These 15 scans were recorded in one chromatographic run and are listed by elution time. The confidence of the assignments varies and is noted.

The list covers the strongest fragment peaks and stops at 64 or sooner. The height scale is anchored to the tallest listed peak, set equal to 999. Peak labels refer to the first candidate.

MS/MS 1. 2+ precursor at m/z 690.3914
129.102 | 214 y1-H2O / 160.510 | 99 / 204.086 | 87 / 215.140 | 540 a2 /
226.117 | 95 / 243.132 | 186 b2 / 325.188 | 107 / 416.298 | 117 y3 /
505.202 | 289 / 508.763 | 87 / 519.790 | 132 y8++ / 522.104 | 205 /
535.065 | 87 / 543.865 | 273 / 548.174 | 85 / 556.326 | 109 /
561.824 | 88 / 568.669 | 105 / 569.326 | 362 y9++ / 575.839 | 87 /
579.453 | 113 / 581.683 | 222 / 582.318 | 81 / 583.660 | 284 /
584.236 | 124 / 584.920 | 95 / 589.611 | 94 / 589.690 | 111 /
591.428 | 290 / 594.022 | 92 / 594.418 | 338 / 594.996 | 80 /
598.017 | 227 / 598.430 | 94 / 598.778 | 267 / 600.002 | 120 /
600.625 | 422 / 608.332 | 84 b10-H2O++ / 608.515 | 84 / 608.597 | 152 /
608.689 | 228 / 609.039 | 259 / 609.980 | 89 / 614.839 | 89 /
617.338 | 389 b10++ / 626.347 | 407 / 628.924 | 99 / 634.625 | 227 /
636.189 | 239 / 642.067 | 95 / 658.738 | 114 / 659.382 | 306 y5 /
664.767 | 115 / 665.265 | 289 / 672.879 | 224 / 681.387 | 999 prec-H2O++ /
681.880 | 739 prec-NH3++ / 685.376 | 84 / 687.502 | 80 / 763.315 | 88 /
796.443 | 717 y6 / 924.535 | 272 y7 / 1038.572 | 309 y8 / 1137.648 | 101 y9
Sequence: EIVNKHNELRK
Confidence in the match: very high
Also possible: -
Mods: none | Elemental formula: C59H102N20O18 | Measured neutral mass: 1378.768 Da

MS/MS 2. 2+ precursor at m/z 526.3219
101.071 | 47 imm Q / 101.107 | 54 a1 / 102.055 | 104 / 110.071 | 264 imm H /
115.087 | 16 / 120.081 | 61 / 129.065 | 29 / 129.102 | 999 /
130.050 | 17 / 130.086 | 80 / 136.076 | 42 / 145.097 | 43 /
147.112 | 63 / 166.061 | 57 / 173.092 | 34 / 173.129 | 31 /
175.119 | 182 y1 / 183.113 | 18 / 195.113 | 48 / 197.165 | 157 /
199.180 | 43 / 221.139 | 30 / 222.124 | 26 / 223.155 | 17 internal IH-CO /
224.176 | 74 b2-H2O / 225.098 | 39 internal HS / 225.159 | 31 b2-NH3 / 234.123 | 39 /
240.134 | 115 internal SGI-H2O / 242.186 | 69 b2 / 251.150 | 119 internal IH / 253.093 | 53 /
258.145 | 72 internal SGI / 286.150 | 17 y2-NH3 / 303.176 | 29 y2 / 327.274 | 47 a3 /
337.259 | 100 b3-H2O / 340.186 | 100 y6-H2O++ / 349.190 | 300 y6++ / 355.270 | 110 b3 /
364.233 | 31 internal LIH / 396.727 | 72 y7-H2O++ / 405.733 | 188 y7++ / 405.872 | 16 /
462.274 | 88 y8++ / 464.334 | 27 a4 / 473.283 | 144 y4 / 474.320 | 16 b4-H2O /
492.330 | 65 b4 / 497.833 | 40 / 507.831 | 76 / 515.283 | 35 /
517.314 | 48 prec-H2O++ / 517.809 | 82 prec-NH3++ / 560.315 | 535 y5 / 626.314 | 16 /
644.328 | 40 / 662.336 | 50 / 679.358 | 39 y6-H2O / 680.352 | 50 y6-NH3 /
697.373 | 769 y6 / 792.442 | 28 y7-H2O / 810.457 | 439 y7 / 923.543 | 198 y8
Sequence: KLIHSGIQR
Confidence in the match: very high
Also possible: -
Mods: none | Elemental formula: C46H82N16O12 | Measured neutral mass: 1050.629 Da

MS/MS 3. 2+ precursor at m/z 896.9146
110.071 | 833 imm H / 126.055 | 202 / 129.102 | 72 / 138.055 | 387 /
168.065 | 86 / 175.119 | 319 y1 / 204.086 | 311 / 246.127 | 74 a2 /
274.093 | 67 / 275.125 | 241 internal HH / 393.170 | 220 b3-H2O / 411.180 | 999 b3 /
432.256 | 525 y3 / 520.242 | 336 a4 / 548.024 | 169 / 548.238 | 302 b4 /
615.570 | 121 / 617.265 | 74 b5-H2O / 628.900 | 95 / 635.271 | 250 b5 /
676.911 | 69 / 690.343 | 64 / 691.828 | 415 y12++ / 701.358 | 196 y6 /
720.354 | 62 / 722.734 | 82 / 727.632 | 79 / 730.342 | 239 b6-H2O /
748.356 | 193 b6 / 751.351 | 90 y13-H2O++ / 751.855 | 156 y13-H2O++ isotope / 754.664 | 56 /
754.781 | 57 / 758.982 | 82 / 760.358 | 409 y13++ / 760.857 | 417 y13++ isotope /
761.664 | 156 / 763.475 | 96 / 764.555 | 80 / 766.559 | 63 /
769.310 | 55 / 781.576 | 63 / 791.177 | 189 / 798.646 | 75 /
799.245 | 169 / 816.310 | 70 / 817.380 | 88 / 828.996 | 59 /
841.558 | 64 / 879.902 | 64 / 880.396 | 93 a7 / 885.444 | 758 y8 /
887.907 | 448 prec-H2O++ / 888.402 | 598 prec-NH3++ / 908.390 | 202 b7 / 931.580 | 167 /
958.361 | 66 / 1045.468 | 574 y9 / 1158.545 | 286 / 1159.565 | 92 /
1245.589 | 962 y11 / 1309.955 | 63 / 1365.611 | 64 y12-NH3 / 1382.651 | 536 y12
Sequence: C[Carbamidomethyl]LHHSIC[Carbamidomethyl]PSPGN[Deamidated]KER
Confidence in the match: very high
Also possible: -
Mods: carbamidomethylation on C1, carbamidomethylation on C7 and deamidation on N12 | Elemental formula: C73H117N25O24S2 | Measured neutral mass: 1791.815 Da

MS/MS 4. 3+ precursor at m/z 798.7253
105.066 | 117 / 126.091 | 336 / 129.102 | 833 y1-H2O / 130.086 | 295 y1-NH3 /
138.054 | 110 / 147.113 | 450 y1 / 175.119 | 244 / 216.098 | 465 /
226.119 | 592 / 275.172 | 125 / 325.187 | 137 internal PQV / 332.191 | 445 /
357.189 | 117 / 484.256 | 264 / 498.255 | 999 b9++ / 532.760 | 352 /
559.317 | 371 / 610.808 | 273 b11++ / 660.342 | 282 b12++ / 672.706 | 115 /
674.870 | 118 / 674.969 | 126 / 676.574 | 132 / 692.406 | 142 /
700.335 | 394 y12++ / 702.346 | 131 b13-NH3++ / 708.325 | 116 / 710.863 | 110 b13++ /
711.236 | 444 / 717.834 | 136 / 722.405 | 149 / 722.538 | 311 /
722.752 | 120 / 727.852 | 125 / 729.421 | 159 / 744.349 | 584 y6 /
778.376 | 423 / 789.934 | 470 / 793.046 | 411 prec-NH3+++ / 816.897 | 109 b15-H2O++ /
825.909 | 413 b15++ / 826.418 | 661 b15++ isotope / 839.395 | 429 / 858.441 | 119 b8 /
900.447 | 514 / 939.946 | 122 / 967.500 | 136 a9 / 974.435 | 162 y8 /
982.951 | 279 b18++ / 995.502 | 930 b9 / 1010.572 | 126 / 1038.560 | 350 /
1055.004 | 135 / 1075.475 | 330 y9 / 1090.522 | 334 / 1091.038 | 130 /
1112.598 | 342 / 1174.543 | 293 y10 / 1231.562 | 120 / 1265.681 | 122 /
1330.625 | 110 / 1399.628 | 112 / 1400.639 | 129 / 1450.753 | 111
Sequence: RSQATKGEHPQVTTEPC[Carbamidomethyl]GPWK
Confidence in the match: high
Also possible: -
Mods: carbamidomethylation on C17 | Elemental formula: C102H160N32O33S | Measured neutral mass: 2393.154 Da

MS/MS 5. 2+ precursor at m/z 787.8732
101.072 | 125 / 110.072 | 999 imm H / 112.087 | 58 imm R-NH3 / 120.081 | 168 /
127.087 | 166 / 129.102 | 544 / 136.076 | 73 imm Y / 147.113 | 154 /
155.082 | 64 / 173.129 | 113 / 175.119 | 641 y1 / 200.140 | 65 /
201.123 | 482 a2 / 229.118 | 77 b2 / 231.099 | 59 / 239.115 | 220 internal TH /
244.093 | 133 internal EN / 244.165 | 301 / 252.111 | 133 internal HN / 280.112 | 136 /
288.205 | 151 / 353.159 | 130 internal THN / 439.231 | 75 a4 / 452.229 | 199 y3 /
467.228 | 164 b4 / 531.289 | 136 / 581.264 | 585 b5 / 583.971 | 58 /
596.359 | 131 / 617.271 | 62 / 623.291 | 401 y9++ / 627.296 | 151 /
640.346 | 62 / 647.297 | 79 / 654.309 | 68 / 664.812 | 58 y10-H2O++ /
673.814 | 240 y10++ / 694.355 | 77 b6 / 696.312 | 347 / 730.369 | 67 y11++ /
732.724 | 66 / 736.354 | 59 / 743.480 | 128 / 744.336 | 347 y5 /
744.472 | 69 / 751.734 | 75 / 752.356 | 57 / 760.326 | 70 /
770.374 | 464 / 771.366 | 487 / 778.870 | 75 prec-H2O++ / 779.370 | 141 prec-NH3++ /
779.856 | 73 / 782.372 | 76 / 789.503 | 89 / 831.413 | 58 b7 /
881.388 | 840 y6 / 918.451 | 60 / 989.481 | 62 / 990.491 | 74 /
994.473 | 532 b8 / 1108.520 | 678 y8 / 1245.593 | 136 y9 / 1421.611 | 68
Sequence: DITHNIHYENYR
Confidence in the match: very high
Also possible: -
Mods: none | Elemental formula: C69H99N21O22 | Measured neutral mass: 1573.732 Da

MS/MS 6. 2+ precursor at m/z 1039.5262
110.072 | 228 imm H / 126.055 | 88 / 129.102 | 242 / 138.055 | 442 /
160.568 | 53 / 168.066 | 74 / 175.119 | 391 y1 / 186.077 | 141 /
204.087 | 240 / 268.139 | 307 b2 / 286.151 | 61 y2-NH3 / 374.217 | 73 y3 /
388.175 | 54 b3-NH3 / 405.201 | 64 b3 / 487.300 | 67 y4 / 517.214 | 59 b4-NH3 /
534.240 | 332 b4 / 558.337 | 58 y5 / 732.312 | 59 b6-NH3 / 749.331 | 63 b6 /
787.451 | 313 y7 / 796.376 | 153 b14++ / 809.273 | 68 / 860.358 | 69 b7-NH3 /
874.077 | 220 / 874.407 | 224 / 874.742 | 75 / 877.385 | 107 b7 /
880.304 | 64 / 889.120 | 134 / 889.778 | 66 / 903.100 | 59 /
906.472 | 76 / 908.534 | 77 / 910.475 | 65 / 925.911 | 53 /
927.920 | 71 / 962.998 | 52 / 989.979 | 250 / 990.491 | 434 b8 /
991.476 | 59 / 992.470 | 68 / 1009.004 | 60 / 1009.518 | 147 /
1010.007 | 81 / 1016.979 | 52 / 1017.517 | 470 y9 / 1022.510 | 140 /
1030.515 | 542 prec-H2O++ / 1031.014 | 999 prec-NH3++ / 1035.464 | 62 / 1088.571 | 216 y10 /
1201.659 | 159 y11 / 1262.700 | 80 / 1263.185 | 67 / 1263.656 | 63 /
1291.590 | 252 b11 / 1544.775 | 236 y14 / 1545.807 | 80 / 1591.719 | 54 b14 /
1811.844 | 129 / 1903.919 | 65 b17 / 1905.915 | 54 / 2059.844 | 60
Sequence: [Gln->pyro-Glu]-QRHESQQLATETQALAQR
Confidence in the match: very high
Also possible: -
Mods: cyclisation to pyroglutamate on the N-terminus | Elemental formula: C85H140N30O31 | Measured neutral mass: 2077.038 Da

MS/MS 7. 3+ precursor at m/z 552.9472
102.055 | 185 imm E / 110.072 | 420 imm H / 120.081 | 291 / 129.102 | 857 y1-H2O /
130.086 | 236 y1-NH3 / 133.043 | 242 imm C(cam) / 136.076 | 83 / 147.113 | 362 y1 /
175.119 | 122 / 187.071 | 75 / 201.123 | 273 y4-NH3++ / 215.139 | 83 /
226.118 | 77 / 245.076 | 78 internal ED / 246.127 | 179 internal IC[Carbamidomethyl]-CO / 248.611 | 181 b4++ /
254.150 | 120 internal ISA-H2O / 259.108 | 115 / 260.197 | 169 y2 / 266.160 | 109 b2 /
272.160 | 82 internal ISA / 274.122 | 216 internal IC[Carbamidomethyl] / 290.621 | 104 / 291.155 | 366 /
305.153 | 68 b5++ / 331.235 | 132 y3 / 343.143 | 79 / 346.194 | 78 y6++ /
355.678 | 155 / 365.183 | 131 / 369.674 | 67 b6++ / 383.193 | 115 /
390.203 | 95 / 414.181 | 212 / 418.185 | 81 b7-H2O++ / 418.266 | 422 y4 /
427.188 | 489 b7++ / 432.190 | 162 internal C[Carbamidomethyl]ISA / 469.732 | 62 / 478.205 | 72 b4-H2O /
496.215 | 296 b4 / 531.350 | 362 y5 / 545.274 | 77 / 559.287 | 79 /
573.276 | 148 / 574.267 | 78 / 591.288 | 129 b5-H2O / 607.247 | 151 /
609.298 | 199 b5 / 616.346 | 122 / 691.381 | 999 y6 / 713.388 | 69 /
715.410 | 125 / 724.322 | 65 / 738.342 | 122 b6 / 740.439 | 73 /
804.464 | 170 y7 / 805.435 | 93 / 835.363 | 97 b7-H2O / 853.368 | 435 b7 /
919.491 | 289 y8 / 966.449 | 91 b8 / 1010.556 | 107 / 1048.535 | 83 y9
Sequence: HKDDIEDIC[Carbamidomethyl]ISAIK
Confidence in the match: very high
Also possible: -
Mods: carbamidomethylation on C9 | Elemental formula: C70H117N19O25S | Measured neutral mass: 1655.820 Da

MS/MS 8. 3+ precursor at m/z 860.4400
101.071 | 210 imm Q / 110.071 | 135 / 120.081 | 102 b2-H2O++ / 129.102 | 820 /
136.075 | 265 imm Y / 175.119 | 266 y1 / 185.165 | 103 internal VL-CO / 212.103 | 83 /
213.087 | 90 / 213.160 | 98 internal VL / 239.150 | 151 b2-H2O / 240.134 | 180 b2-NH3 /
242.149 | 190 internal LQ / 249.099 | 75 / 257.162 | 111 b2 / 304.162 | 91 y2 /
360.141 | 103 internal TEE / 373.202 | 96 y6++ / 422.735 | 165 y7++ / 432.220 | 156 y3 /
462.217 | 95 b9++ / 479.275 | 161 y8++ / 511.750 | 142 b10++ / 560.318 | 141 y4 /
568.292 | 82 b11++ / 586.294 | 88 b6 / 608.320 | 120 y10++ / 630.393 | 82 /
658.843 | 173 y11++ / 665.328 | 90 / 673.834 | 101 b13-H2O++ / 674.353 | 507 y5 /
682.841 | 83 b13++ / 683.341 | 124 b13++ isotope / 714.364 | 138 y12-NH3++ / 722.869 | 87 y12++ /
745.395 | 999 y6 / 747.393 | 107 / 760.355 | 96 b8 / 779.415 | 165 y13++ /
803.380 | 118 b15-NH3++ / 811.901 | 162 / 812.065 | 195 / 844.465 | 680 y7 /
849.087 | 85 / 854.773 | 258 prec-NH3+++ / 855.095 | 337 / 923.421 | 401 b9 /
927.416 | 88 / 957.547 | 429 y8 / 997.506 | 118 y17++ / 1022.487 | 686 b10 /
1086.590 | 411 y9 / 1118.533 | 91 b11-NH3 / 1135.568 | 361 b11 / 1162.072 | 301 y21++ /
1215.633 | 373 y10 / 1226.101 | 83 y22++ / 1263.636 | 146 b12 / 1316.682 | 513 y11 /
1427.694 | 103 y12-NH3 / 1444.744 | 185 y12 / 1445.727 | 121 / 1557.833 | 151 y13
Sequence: KQGGSQSSYVLQTEELVANKQQ[Deamidated]R
Confidence in the match: high
Also possible: KQGGSQSSYVLQTEELVANKQ[Deamidated]QR (very low)
Localization is not certain.
Mods: deamidation on Q22 | Elemental formula: C108H179N33O40 | Measured neutral mass: 2578.298 Da

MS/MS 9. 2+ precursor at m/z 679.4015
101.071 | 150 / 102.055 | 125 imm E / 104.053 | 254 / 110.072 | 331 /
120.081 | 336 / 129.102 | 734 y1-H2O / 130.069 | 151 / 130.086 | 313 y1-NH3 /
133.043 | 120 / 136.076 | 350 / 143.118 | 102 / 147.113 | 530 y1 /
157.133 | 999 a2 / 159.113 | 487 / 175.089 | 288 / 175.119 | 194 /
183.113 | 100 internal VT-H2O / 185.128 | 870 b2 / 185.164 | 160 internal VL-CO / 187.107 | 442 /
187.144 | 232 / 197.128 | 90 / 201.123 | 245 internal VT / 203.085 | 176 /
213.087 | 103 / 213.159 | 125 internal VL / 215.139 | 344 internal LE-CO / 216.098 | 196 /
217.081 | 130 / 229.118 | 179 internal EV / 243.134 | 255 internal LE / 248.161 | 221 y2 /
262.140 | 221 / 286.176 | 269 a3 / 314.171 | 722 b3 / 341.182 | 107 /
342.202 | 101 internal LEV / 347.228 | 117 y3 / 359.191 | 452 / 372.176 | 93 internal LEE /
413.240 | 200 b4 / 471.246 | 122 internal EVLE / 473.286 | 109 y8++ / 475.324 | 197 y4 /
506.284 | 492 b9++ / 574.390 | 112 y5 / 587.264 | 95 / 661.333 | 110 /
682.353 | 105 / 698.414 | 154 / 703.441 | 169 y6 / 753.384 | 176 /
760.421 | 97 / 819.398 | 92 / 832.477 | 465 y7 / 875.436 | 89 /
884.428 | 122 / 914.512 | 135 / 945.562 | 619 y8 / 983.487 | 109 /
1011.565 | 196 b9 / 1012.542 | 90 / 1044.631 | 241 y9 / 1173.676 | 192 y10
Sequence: ALEVLEEVKVTK
Confidence in the match: very high
Also possible: -
Mods: none | Elemental formula: C61H108N14O20 | Measured neutral mass: 1356.788 Da

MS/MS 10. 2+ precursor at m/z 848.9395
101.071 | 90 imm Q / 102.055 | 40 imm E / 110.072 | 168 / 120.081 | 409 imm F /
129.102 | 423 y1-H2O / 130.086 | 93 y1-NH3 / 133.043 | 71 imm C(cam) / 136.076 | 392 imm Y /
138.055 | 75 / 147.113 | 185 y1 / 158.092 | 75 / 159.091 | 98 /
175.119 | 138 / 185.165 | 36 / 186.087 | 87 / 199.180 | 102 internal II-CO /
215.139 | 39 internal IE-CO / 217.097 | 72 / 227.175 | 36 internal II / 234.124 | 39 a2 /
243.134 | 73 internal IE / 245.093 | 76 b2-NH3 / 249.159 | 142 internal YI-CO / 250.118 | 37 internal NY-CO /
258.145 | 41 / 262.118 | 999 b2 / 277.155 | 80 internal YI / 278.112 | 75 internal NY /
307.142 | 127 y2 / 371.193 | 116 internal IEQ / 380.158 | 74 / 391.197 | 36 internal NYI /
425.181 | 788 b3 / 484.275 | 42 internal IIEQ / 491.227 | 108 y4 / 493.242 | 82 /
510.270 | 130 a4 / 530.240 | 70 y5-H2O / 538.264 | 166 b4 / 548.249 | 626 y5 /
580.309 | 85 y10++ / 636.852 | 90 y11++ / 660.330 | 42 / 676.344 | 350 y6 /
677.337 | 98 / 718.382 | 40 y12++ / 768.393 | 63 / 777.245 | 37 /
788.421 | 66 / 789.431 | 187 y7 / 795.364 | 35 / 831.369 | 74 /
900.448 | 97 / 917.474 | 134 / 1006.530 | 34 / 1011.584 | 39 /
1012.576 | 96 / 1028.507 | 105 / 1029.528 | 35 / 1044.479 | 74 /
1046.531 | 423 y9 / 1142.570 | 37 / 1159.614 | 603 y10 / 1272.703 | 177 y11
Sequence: FNYIIEQIKGPSC[Carbamidomethyl]K
Confidence in the match: very high
Also possible: -
Mods: carbamidomethylation on C13 | Elemental formula: C77H121N19O22S | Measured neutral mass: 1695.864 Da

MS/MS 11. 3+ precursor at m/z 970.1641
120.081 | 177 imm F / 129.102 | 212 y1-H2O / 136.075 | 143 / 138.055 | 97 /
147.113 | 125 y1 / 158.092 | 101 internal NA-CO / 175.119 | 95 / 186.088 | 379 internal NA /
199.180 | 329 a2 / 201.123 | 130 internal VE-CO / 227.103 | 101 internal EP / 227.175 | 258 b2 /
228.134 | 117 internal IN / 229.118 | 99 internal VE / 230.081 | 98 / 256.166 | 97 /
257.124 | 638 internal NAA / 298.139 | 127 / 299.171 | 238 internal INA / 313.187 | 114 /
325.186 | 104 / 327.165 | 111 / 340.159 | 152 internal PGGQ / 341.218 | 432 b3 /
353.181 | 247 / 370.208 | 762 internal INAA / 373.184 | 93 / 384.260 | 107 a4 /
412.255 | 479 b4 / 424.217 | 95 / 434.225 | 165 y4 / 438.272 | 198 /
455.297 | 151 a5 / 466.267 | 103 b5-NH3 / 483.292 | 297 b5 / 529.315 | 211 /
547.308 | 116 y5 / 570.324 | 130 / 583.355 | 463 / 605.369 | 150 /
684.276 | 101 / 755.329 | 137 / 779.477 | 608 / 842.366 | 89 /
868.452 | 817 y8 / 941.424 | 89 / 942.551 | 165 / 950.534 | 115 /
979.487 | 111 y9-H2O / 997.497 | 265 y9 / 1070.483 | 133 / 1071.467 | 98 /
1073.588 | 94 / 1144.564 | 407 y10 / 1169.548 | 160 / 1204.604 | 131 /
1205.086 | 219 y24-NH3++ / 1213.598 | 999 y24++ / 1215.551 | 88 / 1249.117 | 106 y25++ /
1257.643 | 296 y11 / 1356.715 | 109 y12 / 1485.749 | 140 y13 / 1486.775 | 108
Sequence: LINAAPGGQGGTEASVEVLFEPSHLGETK
Confidence in the match: high
Also possible: -
Mods: none | Elemental formula: C127H202N34O44 | Measured neutral mass: 2907.470 Da

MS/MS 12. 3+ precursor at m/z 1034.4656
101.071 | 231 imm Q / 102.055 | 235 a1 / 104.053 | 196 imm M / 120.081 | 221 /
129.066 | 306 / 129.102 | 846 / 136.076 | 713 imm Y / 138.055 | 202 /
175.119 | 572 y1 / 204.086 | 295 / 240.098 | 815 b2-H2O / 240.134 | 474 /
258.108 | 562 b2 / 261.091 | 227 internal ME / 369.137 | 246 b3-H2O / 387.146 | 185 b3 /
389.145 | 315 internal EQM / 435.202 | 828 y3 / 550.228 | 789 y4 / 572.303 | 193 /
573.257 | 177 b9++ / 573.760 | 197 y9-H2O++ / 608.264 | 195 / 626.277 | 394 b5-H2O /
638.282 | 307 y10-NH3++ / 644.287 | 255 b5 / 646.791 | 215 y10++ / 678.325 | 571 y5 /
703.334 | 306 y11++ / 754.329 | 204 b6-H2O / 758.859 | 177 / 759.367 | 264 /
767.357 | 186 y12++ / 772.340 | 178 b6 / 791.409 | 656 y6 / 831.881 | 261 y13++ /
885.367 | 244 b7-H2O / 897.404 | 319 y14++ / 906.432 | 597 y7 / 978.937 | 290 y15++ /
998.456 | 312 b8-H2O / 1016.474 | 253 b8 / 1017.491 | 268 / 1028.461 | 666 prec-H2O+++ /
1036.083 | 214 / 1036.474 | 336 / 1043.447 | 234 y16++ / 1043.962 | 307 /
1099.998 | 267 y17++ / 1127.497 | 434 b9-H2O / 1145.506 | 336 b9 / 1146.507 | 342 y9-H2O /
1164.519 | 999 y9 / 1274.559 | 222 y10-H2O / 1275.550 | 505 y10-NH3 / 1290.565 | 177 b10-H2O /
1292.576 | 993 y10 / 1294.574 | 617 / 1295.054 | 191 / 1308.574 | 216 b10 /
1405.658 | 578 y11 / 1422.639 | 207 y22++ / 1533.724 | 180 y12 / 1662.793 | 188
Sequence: EQEKEQMLEYMEQLQEEDLKDMER
Confidence in the match: very high
Also possible: -
Mods: none | Elemental formula: C128H205N33O50S3 | Measured neutral mass: 3100.375 Da

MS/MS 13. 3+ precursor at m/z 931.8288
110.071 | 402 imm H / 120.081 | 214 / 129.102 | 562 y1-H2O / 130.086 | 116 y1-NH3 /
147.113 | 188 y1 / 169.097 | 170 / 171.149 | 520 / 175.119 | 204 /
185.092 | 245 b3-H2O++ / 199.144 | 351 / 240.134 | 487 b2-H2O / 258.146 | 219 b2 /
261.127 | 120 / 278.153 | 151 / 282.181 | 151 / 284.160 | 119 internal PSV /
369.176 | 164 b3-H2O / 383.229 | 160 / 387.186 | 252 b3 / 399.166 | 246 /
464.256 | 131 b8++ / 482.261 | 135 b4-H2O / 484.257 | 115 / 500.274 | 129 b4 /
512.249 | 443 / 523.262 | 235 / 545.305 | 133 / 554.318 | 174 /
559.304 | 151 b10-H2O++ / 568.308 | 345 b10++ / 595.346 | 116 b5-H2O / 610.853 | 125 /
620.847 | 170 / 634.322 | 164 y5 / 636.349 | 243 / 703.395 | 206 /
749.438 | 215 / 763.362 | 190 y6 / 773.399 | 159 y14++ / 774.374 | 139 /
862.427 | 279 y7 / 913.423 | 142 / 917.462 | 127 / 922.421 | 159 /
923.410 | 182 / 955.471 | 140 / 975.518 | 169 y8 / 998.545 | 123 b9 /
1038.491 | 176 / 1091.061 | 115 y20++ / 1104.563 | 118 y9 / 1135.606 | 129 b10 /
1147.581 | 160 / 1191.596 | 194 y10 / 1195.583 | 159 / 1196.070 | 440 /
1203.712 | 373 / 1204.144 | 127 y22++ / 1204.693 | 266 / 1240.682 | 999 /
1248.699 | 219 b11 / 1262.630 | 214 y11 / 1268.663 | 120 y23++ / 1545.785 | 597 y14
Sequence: EKEILLSNAHIPSVASEIVENMLEK
Confidence in the match: very high
Also possible: -
Mods: none | Elemental formula: C122H205N31O41S | Measured neutral mass: 2792.465 Da

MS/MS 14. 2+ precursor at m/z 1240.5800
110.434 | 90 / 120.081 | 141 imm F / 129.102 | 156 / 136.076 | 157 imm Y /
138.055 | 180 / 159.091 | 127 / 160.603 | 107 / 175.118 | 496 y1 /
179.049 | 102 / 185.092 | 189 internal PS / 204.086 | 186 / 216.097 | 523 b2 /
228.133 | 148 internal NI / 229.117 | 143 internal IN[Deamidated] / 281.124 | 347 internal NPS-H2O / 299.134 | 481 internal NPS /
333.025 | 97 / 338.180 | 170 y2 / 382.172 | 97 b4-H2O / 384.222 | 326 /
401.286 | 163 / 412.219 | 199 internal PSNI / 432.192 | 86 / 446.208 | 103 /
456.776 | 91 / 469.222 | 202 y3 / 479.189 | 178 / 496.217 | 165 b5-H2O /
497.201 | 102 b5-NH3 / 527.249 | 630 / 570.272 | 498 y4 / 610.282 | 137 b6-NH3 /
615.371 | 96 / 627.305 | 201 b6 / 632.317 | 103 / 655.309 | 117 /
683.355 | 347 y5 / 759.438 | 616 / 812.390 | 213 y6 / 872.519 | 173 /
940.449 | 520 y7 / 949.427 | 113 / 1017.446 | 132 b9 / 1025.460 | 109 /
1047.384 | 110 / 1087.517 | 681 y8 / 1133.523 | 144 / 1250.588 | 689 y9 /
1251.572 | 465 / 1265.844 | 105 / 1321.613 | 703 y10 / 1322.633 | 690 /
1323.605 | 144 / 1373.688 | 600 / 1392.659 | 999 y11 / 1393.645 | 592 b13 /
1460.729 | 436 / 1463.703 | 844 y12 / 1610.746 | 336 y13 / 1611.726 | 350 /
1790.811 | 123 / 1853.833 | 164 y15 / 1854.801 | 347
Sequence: TNPSNIN[Deamidated]QFAAAYFQELTMYR
Confidence in the match: moderate
Also possible: TNPSNINQ[Deamidated]FAAAYFQELTMYR (very low)
Localization is not certain.
Measured neutral mass: 2479.145 Da

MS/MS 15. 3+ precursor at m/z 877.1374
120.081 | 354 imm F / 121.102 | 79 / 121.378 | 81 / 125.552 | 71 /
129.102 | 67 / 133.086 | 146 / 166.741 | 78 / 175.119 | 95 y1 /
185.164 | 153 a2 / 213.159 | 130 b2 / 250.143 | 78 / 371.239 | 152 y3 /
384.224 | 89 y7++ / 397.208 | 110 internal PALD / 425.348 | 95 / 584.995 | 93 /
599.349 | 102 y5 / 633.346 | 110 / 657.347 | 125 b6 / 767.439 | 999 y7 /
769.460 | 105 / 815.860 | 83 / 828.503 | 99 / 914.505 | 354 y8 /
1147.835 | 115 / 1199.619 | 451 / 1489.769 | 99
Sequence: IVTDDLPVFM[Oxidation]GLIGDLFPALDVPR
Confidence in the match: high
Also possible: -
Mods: oxidation on M10 | Elemental formula: C122H193N27O35S | Measured neutral mass: 2628.390 Da

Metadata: The sample originates from Homo sapiens. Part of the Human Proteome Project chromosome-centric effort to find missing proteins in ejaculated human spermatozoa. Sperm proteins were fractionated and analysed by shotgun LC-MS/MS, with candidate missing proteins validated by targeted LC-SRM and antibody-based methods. Recorded for this sample: material: ejaculated spermatozoa. Digestion protease: trypsin. Precursor fragmentation: HCD.